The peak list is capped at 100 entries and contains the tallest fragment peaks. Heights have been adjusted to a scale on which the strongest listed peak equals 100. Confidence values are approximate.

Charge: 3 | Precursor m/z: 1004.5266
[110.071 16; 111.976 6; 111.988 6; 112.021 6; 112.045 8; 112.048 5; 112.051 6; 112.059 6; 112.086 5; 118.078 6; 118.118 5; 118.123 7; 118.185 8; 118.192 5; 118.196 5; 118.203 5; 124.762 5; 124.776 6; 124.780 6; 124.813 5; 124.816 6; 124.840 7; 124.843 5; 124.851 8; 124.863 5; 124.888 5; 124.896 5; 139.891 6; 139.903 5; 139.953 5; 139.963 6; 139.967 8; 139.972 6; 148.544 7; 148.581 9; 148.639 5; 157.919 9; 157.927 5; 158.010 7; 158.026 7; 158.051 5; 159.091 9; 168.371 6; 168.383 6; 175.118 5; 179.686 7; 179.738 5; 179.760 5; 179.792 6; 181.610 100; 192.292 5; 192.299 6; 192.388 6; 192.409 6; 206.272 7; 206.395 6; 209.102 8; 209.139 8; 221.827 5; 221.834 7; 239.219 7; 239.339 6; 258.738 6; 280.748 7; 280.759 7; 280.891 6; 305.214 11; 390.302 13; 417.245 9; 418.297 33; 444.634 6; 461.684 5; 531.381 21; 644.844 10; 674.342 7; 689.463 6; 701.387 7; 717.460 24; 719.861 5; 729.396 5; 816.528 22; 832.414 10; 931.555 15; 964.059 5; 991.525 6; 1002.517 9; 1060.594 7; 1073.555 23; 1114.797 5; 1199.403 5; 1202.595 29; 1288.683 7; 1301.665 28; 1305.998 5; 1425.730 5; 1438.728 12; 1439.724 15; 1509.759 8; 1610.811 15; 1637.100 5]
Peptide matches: {"[TMTpro]-ILWVDENNLTAHVEAGITGQELER": "almost certain"}
Calculated monoisotopic mass: 3010.5685 Da
Error: -3.5 ppm
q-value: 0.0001
Species: Homo sapiens
Identified fragments:
- 110.071: imm. H
- 112.086: imm. R-NH3
- 159.091: imm. W
- 175.118: y1
- 305.214: whole tag
- 390.302: a1
- 417.245: y3
- 418.297: b1
- 531.381: b2
- 674.342: y5
- 689.463: a3
- 717.460: b3
- 719.861: y13++
- 816.528: b4
- 832.414: y7
- 931.555: b5
- 1002.517: y9
- 1060.594: b6
- 1073.555: y10
- 1202.595: y11
- 1288.683: b8
- 1301.665: y12
- 1438.728: y13
- 1439.724: y13 isotope
- 1509.759: y14
- 1610.811: y15

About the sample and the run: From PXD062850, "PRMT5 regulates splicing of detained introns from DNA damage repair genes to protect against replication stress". Sample organism: Homo sapiens. Conditions of this sample: material: Merkel cell carcinoma cells. The sample was digested using trypsin. Recorded with HCD fragmentation (instrument: Orbitrap Eclipse).